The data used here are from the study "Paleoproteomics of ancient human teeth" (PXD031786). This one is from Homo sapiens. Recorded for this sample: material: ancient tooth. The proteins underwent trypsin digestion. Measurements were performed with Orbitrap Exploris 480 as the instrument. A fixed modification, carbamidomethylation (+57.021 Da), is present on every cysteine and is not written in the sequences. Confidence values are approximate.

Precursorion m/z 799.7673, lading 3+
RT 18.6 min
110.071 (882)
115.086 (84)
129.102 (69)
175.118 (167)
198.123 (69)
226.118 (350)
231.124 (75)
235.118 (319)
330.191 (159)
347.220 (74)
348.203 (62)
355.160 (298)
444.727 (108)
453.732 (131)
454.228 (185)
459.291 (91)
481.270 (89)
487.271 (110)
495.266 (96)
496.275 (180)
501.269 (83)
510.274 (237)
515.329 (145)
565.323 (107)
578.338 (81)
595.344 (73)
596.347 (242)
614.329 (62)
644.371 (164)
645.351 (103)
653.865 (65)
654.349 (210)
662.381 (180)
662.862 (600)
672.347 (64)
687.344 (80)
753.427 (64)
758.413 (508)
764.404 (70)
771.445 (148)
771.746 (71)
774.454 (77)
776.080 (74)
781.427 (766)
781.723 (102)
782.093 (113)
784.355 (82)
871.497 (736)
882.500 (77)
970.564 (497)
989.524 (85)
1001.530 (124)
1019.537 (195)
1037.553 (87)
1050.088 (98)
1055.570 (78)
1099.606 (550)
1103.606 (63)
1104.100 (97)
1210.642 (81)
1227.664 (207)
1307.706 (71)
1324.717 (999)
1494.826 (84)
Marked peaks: {"175.118": "y1 +R", "515.329": "y4 +NLL", "644.371": "y5 +E", "758.413": "y6 +N", "871.497": "y7 +L", "970.564": "y8 +V", "1099.606": "y9 +E", "1227.664": "y10 +Q", "1324.717": "y11 +P", "662.862": "y11++", "1494.826": "y13 +GL", "235.118": "b2 +HP", "348.203": "b3 +I", "1210.642": "y10-NH3", "654.349": "y11-NH3++", "330.191": "b3-H2O", "198.123": "int(PQ-CO)", "226.118": "int(PQ)", "355.160": "int(PQE)", "454.228": "int(PQEV)", "110.071": "immonium H"}
Ranking:
1) HPIK(+162.05)HQGLPQEVLNENLLR | 70%